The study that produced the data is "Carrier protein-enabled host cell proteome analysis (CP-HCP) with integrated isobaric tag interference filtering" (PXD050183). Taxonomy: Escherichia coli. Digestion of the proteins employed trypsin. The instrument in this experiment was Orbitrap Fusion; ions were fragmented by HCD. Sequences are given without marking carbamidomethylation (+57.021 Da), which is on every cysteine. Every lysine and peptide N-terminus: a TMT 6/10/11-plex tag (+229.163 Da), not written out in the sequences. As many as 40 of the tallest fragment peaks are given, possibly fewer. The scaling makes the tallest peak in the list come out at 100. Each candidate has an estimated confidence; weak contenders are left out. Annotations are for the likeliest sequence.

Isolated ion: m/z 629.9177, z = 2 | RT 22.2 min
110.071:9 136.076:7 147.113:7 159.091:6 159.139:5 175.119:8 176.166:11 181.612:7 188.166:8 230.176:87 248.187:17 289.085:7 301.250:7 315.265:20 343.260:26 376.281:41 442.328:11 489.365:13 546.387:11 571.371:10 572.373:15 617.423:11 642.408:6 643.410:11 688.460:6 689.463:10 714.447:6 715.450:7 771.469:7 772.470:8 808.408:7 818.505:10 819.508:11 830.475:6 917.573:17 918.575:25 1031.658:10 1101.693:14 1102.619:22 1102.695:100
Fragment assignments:
| m/z | ion |
|---|---|
| 315.265 | a1 |
| 343.260 | b1 |
| 376.281 | y1 |
| 442.328 | b2 |
| 489.365 | y2 |
| 546.387 | y3 |
| 571.371 | b3 |
| 617.423 | y4 |
| 642.408 | b4 |
| 688.460 | y5 |
Suggested sequence: IVEAAGLK
Certainty: 0.99
Other candidates: n/a
Formula: C52[13C]8H105N11[15N]2O15 | Monoisotopic mass: 1257.8062 Da | Precursor error: +11.6 ppm | Explained intensity: 25% | Backbone bonds with an ion: 7 of 7 | From protein: 2-iminobutanoate/2-iminopropanoate deaminase (ridA, P0AF93) | Protein positions: 60-67 | Organism: Escherichia coli | Observed mass: 1257.821 Da | Cleavage: one end was not made by the enzyme | Residues the ladder does not order: none